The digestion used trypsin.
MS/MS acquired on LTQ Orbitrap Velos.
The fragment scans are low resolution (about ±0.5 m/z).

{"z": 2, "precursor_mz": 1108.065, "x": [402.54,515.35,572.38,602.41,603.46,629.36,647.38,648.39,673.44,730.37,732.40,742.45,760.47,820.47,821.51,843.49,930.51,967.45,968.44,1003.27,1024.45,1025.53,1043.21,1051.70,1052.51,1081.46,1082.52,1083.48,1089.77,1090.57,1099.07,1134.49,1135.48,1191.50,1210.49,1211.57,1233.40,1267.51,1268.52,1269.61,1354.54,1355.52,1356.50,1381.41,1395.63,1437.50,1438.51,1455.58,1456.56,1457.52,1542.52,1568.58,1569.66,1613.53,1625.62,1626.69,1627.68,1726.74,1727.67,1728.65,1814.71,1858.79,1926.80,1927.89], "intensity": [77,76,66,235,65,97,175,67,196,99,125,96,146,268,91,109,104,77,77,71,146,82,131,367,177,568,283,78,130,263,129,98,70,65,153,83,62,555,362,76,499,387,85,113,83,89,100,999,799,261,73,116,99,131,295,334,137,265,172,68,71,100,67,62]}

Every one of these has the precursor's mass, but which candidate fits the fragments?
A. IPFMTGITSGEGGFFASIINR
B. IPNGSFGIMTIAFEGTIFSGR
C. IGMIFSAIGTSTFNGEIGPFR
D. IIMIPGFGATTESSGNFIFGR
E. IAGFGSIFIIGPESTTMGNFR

Result: A, IPFMTGITSGEGGFFASIINR. b and y ion matches: 25 for A, 4 for B, 2 for C, 1 for D and 2 for E.

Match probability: 0.99
Peaks accounted for: 515.35 (y4), 572.38 (b5-H2O), 602.41 (y5), 603.46 (y5 iso1), 629.36 (b6-H2O), 647.38 (b6), 648.39 (b6 iso1), 673.44 (y6), 732.40 (a7), 742.45 (b7-H2O), 760.47 (b7), 820.47 (y7), 821.51 (y7 iso1), 843.49 (b8-H2O), 930.51 (b9-H2O), 967.45 (y8), 1003.27 (y19++), 1024.45 (y9), 1025.53 (y9 iso1), 1051.70 (y20++), 1081.46 (y10), 1082.52 (y10 iso1), 1099.07 (prec-H2O++), 1134.49 (b11), 1135.48 (b11 iso1), 1191.50 (b12), 1210.49 (y11), 1211.57 (y11 iso1), 1267.51 (y12), 1268.52 (y12 iso1), 1354.54 (y13), 1355.52 (y13 iso1), 1395.63 (b14), 1437.50 (y14-H2O), 1438.51 (y14-NH3), 1455.58 (y14), 1456.56 (y14 iso1), 1542.52 (b15), 1568.58 (y15), 1569.66 (y15 iso1), 1613.53 (b16), 1625.62 (y16), 1626.69 (y16 iso1), 1726.74 (y17), 1727.67 (y17 iso1), 1926.80 (b19), 1927.89 (b19 iso1)